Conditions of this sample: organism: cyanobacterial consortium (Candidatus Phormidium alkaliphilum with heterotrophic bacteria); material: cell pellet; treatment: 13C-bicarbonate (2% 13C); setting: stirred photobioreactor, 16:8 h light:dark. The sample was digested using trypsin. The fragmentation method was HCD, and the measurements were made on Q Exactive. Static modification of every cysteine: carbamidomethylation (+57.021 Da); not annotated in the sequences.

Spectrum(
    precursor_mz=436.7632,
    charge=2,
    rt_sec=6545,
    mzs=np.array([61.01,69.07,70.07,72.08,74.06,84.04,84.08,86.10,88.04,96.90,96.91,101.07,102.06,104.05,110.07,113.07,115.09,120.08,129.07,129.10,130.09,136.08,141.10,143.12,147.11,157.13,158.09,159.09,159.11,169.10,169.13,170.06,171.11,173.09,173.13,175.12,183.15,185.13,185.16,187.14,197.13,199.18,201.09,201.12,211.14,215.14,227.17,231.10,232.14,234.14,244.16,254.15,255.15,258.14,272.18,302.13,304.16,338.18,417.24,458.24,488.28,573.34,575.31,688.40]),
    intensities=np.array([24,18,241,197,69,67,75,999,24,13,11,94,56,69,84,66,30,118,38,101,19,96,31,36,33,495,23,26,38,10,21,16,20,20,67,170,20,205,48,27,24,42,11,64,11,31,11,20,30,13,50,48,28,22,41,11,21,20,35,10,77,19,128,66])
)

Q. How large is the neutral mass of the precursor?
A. 871.512 Da, which is the difference m/z − 1.00728 multiplied by 2.

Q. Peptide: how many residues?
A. 8 amino acid residues.

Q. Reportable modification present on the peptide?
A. Modifications to report: none.

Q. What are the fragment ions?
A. 84.04 is E-H2O immonium; 86.10 is L/I immonium; 102.06 is E immonium; 157.13 is a2; 158.09 is y1-NH3; 173.13 is internal LS-CO; 175.12 is y1; 185.13 is b2; 199.18 is internal LL-CO; 201.12 is internal LS; 227.17 is internal LL; 304.16 is y2; 417.24 is y3; 488.28 is y4; 575.31 is y5; 688.40 is y6

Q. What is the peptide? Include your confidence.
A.
  ALLSALER | 0.99

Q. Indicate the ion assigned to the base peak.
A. That's L/I immonium at m/z 86.10, in other words the immonium ion of leucine or isoleucine.

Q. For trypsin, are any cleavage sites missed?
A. Count: 0.

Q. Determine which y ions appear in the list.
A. y1, y2, y3, y4, y5 and y6.

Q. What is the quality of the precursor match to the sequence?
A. The m/z calculates to 436.7636, so the error is -1.0 ppm.